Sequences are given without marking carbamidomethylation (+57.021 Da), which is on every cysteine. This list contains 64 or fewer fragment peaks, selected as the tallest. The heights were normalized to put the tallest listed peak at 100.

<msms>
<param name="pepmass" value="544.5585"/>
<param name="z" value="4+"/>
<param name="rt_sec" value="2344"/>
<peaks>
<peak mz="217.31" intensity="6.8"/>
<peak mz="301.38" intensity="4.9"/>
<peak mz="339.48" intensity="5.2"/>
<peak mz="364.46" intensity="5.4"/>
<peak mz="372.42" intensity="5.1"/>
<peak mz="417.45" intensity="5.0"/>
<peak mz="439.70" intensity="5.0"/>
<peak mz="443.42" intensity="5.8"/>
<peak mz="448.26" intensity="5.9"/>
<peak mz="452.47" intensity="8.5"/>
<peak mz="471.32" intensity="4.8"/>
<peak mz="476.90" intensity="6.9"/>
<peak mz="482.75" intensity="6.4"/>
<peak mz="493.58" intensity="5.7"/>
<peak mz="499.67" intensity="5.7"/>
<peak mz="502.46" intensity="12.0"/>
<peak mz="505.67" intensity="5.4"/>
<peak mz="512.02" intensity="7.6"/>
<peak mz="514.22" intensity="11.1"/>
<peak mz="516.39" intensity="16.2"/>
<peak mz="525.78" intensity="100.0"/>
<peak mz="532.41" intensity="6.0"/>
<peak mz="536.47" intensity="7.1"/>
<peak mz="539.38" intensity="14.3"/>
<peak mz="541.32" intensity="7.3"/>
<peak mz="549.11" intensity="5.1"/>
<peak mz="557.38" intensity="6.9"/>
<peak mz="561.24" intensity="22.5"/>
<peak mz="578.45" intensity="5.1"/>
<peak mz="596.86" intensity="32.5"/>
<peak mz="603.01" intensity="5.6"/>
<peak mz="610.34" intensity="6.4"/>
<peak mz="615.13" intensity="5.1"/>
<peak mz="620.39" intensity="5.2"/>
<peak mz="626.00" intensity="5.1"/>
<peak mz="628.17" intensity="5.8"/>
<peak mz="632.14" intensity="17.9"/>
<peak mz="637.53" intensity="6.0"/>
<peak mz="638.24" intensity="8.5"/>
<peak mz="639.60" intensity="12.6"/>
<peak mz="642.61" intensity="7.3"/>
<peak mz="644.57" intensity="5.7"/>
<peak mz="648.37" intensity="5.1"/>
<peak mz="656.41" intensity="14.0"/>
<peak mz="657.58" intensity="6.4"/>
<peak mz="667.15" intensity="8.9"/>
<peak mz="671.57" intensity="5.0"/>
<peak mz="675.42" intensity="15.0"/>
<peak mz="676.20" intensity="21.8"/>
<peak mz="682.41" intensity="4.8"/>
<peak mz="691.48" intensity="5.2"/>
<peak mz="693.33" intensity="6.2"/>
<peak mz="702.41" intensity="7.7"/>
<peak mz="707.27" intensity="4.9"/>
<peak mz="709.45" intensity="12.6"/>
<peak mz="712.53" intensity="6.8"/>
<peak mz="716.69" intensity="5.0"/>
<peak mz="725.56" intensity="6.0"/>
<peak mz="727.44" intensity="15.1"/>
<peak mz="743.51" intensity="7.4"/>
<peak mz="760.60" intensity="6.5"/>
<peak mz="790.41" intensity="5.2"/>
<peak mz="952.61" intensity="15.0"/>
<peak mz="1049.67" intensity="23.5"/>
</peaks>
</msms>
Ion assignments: 443.42 [y4], 642.61 [y6 +KA], 952.61 [y10], 1049.67 [y11 +P], 525.78 [y11(2+)], 561.24 [y12(2+) +A], 596.86 [y13(2+) +A], 632.14 [y14(2+) +A], 675.42 [y15(2+) +S], 760.60 [y17(2+) +AV], 557.38 [b6], 656.41 [b7 +V], 727.44 [b8 +A], 539.38 [b6-H2O], 709.45 [b8-H2O], 657.58 [b7 isotope]
Likeliest peptide: SETAPAVAVSAAAPPAAAKAPAKK
Reliability: 99%
Mods: none | Molecular formula: C96H163N27O30 | Error: -0.5 ppm | Bond coverage: 11 of 23 | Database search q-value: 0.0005 | Protein match: Histone H1.4 (H1-4, A0A6J0T843) | Location: 2-25 | Stretches of unproven order: S1-A6, P15-A18, K19-A20, P21-K24

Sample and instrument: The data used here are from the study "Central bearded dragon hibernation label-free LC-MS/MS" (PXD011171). Species: Pogona vitticeps. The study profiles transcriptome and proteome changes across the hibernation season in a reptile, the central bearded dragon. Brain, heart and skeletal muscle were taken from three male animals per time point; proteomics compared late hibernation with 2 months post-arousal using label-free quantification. The protease used was trypsin. The experiment used Orbitrap Fusion Lumos as its mass spectrometer. Fragments were measured at unit resolution, so match them within 0.5 m/z.